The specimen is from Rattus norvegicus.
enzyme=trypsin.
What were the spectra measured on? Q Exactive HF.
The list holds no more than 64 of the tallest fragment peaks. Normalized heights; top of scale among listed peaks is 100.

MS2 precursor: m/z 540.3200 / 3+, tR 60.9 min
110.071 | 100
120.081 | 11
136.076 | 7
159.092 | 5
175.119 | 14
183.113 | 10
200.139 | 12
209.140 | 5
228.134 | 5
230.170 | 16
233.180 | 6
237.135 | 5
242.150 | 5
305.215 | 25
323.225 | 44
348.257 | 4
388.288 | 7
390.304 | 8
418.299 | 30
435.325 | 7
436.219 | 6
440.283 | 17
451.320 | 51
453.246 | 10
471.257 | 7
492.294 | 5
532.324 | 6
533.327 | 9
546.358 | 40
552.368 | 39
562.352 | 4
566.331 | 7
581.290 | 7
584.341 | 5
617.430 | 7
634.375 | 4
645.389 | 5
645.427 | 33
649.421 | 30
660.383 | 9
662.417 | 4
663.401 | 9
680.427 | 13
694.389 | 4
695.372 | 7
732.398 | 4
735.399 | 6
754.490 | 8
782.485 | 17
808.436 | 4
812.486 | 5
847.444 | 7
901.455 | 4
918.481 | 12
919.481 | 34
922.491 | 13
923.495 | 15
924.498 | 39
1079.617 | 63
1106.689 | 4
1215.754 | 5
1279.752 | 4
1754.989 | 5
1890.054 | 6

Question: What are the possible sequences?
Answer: QVATALQNLQTK(tmtpro)
Est. probability: 0.99

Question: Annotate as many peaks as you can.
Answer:
* 451.32 = y_1
* 552.37 = y_2
* 680.43 = y_3
* 228.13 = b_2
* 471.26 = b_5
* 584.34 = b_6
* 662.42 = y_3-H2O
* 663.40 = y_3-NH3
* 453.25 = b_5-H2O
* 566.33 = b_6-H2O
* 694.39 = b_7-H2O
* 695.37 = b_7-NH3
* 808.44 = b_8-H2O
* 200.14 = a_2
* 305.22 = cleaved tag

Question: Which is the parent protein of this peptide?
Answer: Vinculin (Vcl, P85972), residues 465 to 476.

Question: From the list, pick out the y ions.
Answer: y1, y2 and y3.

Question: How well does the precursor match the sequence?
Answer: From the calculated m/z, 540.3198, an error of +0.4 ppm follows.